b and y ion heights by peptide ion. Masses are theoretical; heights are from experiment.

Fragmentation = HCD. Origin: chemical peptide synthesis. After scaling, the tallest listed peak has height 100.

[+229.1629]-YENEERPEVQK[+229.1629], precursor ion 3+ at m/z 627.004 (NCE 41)
376.276	67	y_1
393.234	46	b_1
415.253	15	y_5^2
493.303	30	y_6^2
504.334	72	y_2
522.276	54	b_2
525.756	24	b_6^2
557.825	54	y_7^2
603.403	63	y_3
622.346	7	y_8^2
636.319	57	b_3
638.804	24	b_8^2
679.367	22	y_9^2
688.338	4	b_9^2
732.445	24	y_4
743.889	15	y_10^2
752.367	7	b_10^2
765.362	65	b_4
829.498	100	y_5
894.404	39	b_5
1276.601	2	b_8

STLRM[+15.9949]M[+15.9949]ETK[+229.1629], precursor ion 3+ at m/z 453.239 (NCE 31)
189.087	44	b_2
229.640	1	b_4^2
239.165	4	y_2^2
303.157	7	b_5^2
376.276	85	y_1
376.675	6	b_6^2
377.204	8	y_4^2
450.722	6	y_5^2
458.272	12	b_4
477.323	92	y_2
528.773	43	y_6^2
585.315	100	y_7^2
605.308	8	b_5
606.366	25	y_3
635.838	14	y_8^2
752.343	4	b_6
753.401	4	y_4
881.386	3	b_7
900.437	1	y_5

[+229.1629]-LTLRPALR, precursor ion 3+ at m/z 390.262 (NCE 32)
175.119	40	y_1
228.650	19	y_4^2
288.203	5	y_2
306.701	2	y_5^2
343.254	23	b_1
357.247	37	b_4^2
359.240	12	y_3
363.243	4	y_6^2
405.774	2	b_5^2
413.767	11	y_7^2
441.292	33	b_6^2
444.302	49	b_2
456.293	100	y_4
497.834	21	b_7^2
557.386	17	b_3